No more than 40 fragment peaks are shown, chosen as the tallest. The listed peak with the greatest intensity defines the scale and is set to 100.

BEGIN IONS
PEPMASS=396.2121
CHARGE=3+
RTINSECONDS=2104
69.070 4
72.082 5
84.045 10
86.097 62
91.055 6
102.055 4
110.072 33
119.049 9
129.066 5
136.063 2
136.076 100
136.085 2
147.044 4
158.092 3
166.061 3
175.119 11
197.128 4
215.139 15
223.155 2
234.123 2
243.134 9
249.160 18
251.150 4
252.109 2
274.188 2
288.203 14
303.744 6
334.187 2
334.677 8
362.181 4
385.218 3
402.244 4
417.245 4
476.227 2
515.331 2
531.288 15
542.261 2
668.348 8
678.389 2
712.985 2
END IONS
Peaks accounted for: 175.119 y1, 288.203 y2, 417.245 y3, 531.288 y4, 668.348 y5, 334.677 y5++, 158.092 y1-NH3, 249.160 a2, 215.139 int IE-CO, 223.155 int IH-CO, 243.134 int IE, 251.150 int IH, 252.109 int HN, 84.045 immonium E-H2O, 86.097 immonium L/I, 102.055 immonium E, 110.072 immonium H, 136.076 immonium Y
Candidate: YIEIHNEIR 99%
Mods: none | Elemental formula: C53H83N15O16 | Monoisotopic mass: 1185.6142 Da | Intensity explained: 81% | Cleavages seen: 5 of 8 | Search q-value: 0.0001 | Protein: GntR family (MngR) (FTRO_0060680, A0A3F3H4G2) | Residues the ladder does not order: Y1-I4

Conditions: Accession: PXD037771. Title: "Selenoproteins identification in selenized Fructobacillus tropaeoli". Species sampled: Fructobacillus tropaeoli. Conditions of this sample: strain: CRL 2034; material: cell-free extract; medium: MRSf; time: 24 h growth; extract: size-exclusion chromatography selenium peak fraction, trypsin digest. The proteins were cleaved with trypsin. Spectra from Q Exactive HF, fragmentation method HCD.